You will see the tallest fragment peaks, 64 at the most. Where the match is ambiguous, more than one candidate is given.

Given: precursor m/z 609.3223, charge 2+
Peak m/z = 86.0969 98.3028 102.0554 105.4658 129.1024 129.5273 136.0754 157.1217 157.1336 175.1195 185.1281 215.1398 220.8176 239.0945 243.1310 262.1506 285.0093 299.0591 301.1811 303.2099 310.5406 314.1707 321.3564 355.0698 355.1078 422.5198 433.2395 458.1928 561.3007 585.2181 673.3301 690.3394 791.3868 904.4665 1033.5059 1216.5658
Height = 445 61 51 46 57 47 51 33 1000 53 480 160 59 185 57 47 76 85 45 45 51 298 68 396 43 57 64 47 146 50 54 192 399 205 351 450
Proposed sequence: AIELTEQANTK 0.99
Modifications: none; Molecular formula: C51H88N14O20; Calculated monoisotopic mass: 1216.6299 Da; Mass error: +0.1 ppm; Source protein: Small ribosomal subunit protein uS3c (rps3, P56798); Species: Arabidopsis thaliana
Peak assignments:
86.10 imm(L/I)
102.06 imm(E)
129.10 y(1)-H2O
157.13 a(2)
185.13 b(2)
215.14 internal LT
243.13 internal IE
314.17 b(3)
433.24 y(4)
561.30 y(5)
690.34 y(6)
791.39 y(7)
904.47 y(8)
1033.51 y(9)

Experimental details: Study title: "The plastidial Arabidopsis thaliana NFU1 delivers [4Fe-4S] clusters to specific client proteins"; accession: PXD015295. Sample origin: Arabidopsis thaliana. Experimental condition: material: seedlings; time: 14 days; extract: anti-GFP co-immunoprecipitate. The proteins had been digested by trypsin. Data acquired on Q Exactive. Fragment peaks have been charge-reduced to 1+ wherever their charge could be determined.